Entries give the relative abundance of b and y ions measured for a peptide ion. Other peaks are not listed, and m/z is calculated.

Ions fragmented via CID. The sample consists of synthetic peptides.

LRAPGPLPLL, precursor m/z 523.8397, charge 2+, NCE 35
* 915.5775 (Intensität 5) [b9]
* 777.4869 (Intensität 5) [y8]
* 706.4498 (Intensität 37) [y7]
* 705.4406 (Intensität 99) [b7]
* 552.3755 (Intensität 2) [y5]
* 495.3038 (Intensität 6) [b5]
* 467.2976 (Intensität 5) [y9++]
* 458.2924 (Intensität 100) [b9++]
* 438.2823 (Intensität 1) [b4]
* 401.7503 (Intensität 25) [b8++]
* 342.2387 (Intensität 77) [y3]
* 341.2296 (Intensität 7) [b3]
* 270.1924 (Intensität 4) [b2]
* 245.1860 (Intensität 3) [y2]

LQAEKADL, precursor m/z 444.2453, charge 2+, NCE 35
* 774.3992 (Intensität 3) [y7]
* 756.3887 (Intensität 7) [b7]
* 646.3406 (Intensität 100) [y6]
* 641.3617 (Intensität 2) [b6]
* 575.3035 (Intensität 9) [y5]
* 387.7032 (Intensität 22) [y7++]
* 378.6980 (Intensität 15) [b7++]
* 313.1870 (Intensität 6) [b3]
* 247.1288 (Intensität 2) [y2]
* 242.1499 (Intensität 41) [b2]
* 132.1019 (Intensität 2) [y1]

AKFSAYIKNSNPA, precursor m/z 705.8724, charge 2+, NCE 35
* 1224.6372 (Intensität 100) [b11]
* 1211.6055 (Intensität 47) [y11]
* 1110.5942 (Intensität 11) [b10]
* 1064.5371 (Intensität 33) [y10]
* 1023.5622 (Intensität 4) [b9]
* 977.5051 (Intensität 21) [y9]
* 909.5193 (Intensität 15) [b8]
* 906.4680 (Intensität 48) [y8]
* 781.4243 (Intensität 41) [b7]
* 743.4046 (Intensität 35) [y7]
* 670.3539 (Intensität 20) [y12++]
* 668.3402 (Intensität 26) [b6]
* 661.3486 (Intensität 32) [b12++]
* 630.3206 (Intensität 47) [y6]
* 612.8222 (Intensität 74) [b11++]
* 606.3064 (Intensität 6) [y11++]
* 555.8007 (Intensität 6) [b10++]
* 512.2847 (Intensität 2) [b9++]
* 505.2769 (Intensität 21) [b5]
* 502.2256 (Intensität 5) [y5]
* 489.2562 (Intensität 2) [y9++]
* 434.2398 (Intensität 9) [b4]
* 391.2158 (Intensität 4) [b7++]
* 388.1827 (Intensität 1) [y4]
* 347.2078 (Intensität 10) [b3]
* 315.6639 (Intensität 1) [y6++]
* 301.1506 (Intensität 3) [y3]
* 200.1394 (Intensität 1) [b2]

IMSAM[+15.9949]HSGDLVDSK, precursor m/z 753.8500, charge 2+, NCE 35
* 1360.5872 (Intensität 12) [b13]
* 1273.5552 (Intensität 77) [b12]
* 1262.5681 (Intensität 18) [y12]
* 1158.5282 (Intensität 27) [b11]
* 1104.4990 (Intensität 15) [y10]
* 1059.4598 (Intensität 12) [b10]
* 957.4636 (Intensität 38) [y9]
* 946.3757 (Intensität 38) [b9]
* 831.3488 (Intensität 8) [b8]
* 820.4047 (Intensität 22) [y8]
* 774.3273 (Intensität 12) [b7]
* 733.3727 (Intensität 22) [y7]
* 697.3079 (Intensität 30) [y13++]
* 687.2953 (Intensität 20) [b6]
* 680.7972 (Intensität 8) [b13++]
* 676.3512 (Intensität 10) [y6]
* 637.2812 (Intensität 8) [b12++]
* 631.7877 (Intensität 100) [y12++]
* 588.2717 (Intensität 25) [y11++]
* 561.3243 (Intensität 32) [y5]
* 552.7531 (Intensität 10) [y10++]
* 550.2364 (Intensität 10) [b5]
* 479.2354 (Intensität 10) [y9++]
* 473.6915 (Intensität 5) [b9++]
* 448.2402 (Intensität 18) [y4]
* 410.7060 (Intensität 2) [y8++]
* 403.2010 (Intensität 8) [b4]
* 387.6673 (Intensität 5) [b7++]
* 367.1900 (Intensität 5) [y7++]
* 349.1718 (Intensität 18) [y3]
* 332.1638 (Intensität 2) [b3]
* 245.1318 (Intensität 5) [b2]
* 234.1448 (Intensität 25) [y2]

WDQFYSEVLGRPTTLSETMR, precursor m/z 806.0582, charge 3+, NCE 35
* 1381.6536 (Intensität 3) [b11]
* 1225.5524 (Intensität 3) [b10]
* 1168.5310 (Intensität 10) [b9]
* 1121.5278 (Intensität 2) [b19++]
* 1115.5441 (Intensität 34) [y19++]
* 1058.0306 (Intensität 82) [y18++]
* 1055.4469 (Intensität 5) [b8]
* 1035.5139 (Intensität 50) [y9]
* 994.0013 (Intensität 100) [y17++]
* 956.3785 (Intensität 2) [b7]
* 940.9625 (Intensität 2) [b16++]
* 938.4612 (Intensität 3) [y8]
* 920.4671 (Intensität 67) [y16++]
* 897.4465 (Intensität 2) [b15++]
* 840.9045 (Intensität 2) [b14++]
* 838.9354 (Intensität 77) [y15++]
* 837.4135 (Intensität 4) [y7]
* 827.3359 (Intensität 1) [b6]
* 795.4194 (Intensität 20) [y14++]
* 790.3806 (Intensität 2) [b13++]
* 740.3038 (Intensität 9) [b5]
* 739.8568 (Intensität 1) [b12++]
* 736.3658 (Intensität 3) [y6]
* 730.8981 (Intensität 30) [y13++]
* 691.3304 (Intensität 38) [b11++]
* 681.3639 (Intensität 48) [y12++]
* 624.8219 (Intensität 62) [y11++]
* 623.2817 (Intensität 7) [y5]
* 596.3112 (Intensität 13) [y10++]
* 577.2405 (Intensität 8) [b4]
* 536.2497 (Intensität 1) [y4]
* 518.2606 (Intensität 10) [y9++]
* 430.1721 (Intensität 8) [b3]
* 407.2071 (Intensität 2) [y3]
* 302.1135 (Intensität 4) [b2]

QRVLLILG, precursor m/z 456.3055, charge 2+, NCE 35
* 723.4875 (Intensität 100) [b6]
* 627.4440 (Intensität 6) [y6]
* 610.4035 (Intensität 47) [b5]
* 528.3755 (Intensität 3) [y5]
* 497.3195 (Intensität 19) [b4]
* 415.2915 (Intensität 15) [y4]
* 384.2354 (Intensität 3) [b3]
* 362.2474 (Intensität 16) [b6++]
* 302.2074 (Intensität 29) [y3]
* 285.1670 (Intensität 5) [b2]
* 189.1234 (Intensität 59) [y2]

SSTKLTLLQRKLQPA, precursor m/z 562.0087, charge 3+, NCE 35
* 953.5891 (Intensität 1) [y8]
* 844.5139 (Intensität 2) [b8]
* 840.5050 (Intensität 2) [y7]
* 798.9934 (Intensität 6) [y14++]
* 797.9856 (Intensität 5) [b14++]
* 755.4774 (Intensität 19) [y13++]
* 749.4592 (Intensität 100) [b13++]
* 731.4298 (Intensität 10) [b7]
* 712.4464 (Intensität 2) [y6]
* 704.9536 (Intensität 12) [y12++]
* 685.4299 (Intensität 15) [b12++]
* 640.9061 (Intensität 28) [y11++]
* 628.8879 (Intensität 4) [b11++]
* 618.3457 (Intensität 3) [b6]
* 584.3641 (Intensität 10) [y10++]
* 556.3453 (Intensität 2) [y5]
* 533.8402 (Intensität 9) [y9++]
* 517.2980 (Intensität 12) [b5]
* 486.7899 (Intensität 2) [b9++]
* 477.2982 (Intensität 3) [y8++]
* 428.2504 (Intensität 1) [y4]
* 422.7606 (Intensität 2) [b8++]
* 420.7561 (Intensität 2) [y7++]
* 404.2140 (Intensität 1) [b4]
* 315.1663 (Intensität 2) [y3]
* 187.1077 (Intensität 18) [y2]

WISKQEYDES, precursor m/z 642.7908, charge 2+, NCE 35
* 1179.5317 (Intensität 2) [b9]
* 1098.4950 (Intensität 4) [y9]
* 1050.4891 (Intensität 25) [b8]
* 985.4109 (Intensität 100) [y8]
* 935.4622 (Intensität 28) [b7]
* 898.3788 (Intensität 9) [y7]
* 772.3988 (Intensität 22) [b6]
* 770.2839 (Intensität 6) [y6]
* 590.2695 (Intensität 100) [b9++]
* 549.7511 (Intensität 6) [y9++]
* 525.7482 (Intensität 16) [b8++]
* 515.2977 (Intensität 6) [b4]
* 513.1827 (Intensität 11) [y4]
* 493.2091 (Intensität 2) [y8++]
* 468.2347 (Intensität 5) [b7++]
* 449.6931 (Intensität 1) [y7++]
* 387.2027 (Intensität 6) [b3]
* 386.7030 (Intensität 2) [b6++]
* 350.1194 (Intensität 6) [y3]
* 300.1707 (Intensität 21) [b2]
* 235.0925 (Intensität 4) [y2]